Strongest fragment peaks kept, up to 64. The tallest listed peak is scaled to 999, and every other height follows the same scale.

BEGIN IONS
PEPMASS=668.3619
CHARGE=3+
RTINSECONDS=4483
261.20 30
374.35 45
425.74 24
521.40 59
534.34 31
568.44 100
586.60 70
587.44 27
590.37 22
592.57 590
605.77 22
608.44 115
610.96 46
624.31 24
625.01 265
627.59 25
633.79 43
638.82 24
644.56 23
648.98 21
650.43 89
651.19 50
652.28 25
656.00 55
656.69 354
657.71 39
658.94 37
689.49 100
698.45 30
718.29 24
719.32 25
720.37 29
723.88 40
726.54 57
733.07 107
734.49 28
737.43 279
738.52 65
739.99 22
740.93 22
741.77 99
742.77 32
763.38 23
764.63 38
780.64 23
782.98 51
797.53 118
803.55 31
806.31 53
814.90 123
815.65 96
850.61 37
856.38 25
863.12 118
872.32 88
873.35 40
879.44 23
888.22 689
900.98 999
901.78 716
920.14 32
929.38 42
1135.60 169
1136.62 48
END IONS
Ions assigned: 374.35 [y3] | 521.40 [y4] | 608.44 [y5] | 737.43 [y6] | 850.61 [y7] | 726.54 [y12^2+] | 782.98 [y13^2+] | 888.22 [y15^2+] | 592.57 [y15^3+] | 698.45 [b12^2+] | 741.77 [b13^2+] | 872.32 [b15^2+] | 590.37 [y5-H2O] | 720.37 [y6-NH3] | 1135.60 [b10-H2O] | 568.44 [b10-H2O^2+] | 625.01 [b11-H2O^2+] | 689.49 [b12-H2O^2+] | 733.07 [b13-H2O^2+] | 863.12 [b15-H2O^2+] | 738.52 [y6 iso1] | 1136.62 [b10-H2O iso1]
Suggested sequence: EVPILQSEKEIESFINK (0.99)
Chemical formula: C90H147N21O30
Calculated mass: 2002.0623 Da
Error: +0.8 ppm
Intensity explained: 47%
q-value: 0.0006
Stretches of unproven order: E1-V2, P3-I4, Q6-E10, N16-K17

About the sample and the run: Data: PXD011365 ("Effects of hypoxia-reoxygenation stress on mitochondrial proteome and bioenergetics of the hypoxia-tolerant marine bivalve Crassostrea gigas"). The origin of the sample is Magallana gigas. Sample details: material: gill mitochondria. Proteins were cut into peptides with trypsin. How were the ions fragmented? By CID. Expect fragment mass errors of up to 0.5 m/z.